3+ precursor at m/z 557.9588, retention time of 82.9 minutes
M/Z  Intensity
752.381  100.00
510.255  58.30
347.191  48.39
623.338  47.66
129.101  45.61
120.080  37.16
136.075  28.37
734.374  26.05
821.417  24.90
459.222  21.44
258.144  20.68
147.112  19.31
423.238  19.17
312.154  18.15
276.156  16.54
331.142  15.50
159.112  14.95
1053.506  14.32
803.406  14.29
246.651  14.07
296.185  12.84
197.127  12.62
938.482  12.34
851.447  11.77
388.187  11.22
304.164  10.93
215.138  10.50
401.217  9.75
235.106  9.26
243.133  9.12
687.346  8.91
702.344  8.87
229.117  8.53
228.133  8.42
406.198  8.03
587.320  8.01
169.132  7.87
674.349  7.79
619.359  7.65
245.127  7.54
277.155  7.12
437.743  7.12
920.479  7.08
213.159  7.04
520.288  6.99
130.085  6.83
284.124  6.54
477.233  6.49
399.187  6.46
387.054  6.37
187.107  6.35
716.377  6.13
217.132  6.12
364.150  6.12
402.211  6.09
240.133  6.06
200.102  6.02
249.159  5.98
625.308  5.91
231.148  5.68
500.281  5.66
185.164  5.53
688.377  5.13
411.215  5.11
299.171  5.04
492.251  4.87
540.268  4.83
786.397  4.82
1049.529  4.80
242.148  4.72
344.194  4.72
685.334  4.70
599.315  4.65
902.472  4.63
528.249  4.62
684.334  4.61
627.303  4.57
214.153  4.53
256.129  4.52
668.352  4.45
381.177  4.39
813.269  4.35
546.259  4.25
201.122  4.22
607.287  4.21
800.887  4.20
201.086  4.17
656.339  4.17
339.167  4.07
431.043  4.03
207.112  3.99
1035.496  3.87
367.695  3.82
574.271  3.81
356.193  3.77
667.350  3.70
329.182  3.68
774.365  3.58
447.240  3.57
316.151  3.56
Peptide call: FKFPVDSVELYAEK, probability 99%
Calculated monoisotopic mass: 1670.8556 Da | Intensity explained: 72% | Cleavages seen: 11 of 13 | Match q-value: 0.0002 | Measured neutral mass: 1670.855 Da | Residues the ladder does not order: F1-F3
Fragment matches: [(120.080, "F immonium"), (129.101, "y1-H2O"), (130.085, "y1-NH3"), (136.075, "Y immonium"), (147.112, "y1"), (159.112, "internal-SV-CO"), (169.132, "internal-PV-CO"), (187.107, "internal-SV"), (197.127, "internal-PV"), (201.086, "internal-AE"), (201.122, "internal-VE-CO"), (207.112, "internal-YA-CO"), (215.138, "internal-EL-CO"), (217.132, "internal-FP-CO"), (229.117, "internal-VE"), (235.106, "internal-YA"), (243.133, "internal-EL"), (245.127, "internal-FP"), (249.159, "internal-LY-CO"), (258.144, "y2-H2O"), (276.156, "y2"), (277.155, "internal-LY"), (312.154, "internal-PVD"), (316.151, "internal-SVE"), (329.182, "y3-H2O"), (344.194, "internal-FPV"), (347.191, "y3"), (364.150, "internal-YAE"), (367.695, "b6++"), (388.187, "internal-ELY-H2O"), (399.187, "internal-PVDS"), (402.211, "b7-H2O++"), (406.198, "internal-ELY"), (411.215, "b7++"), (423.238, "b3"), (459.222, "internal-FPVD"), (477.233, "internal-ELYA"), (492.251, "y4-H2O"), (510.255, "y4"), (520.288, "b4"), (619.359, "b5"), (623.338, "y5"), (716.377, "b6-H2O"), (752.381, "y6"), (803.406, "b7-H2O"), (821.417, "b7"), (851.447, "y7"), (902.472, "b8-H2O"), (920.479, "b8"), (938.482, "y8"), (1035.496, "y9-H2O"), (1049.529, "b9"), (1053.506, "y9")]

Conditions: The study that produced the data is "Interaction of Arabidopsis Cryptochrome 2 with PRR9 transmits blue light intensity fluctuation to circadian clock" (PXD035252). The biological material was derived from Arabidopsis thaliana. The study asks how blue light intensity reaches the Arabidopsis circadian clock, showing that CRY2 binds the clock protein PRR9 and limits its phosphorylation. Immunoprecipitation-mass spectrometry of PRR9-GFP from blue-light-exposed transgenic seedlings, in biological replicates, was used to map in vivo PRR9 phosphorylation sites. Sample conditions: genotype: PRR9:PRR9-GFP transgenic; material: seedlings; treatment: blue light 40 µmol m-2 s-1; time: 5 h blue light from ZT0 (ZT5); medium: MS medium with 3% sucrose; extract: GFP-Trap immunoprecipitation of PRR9-GFP, on-bead trypsin digest. Cleaved with trypsin. MS2 spectra: HCD, acquired on Orbitrap Fusion Lumos.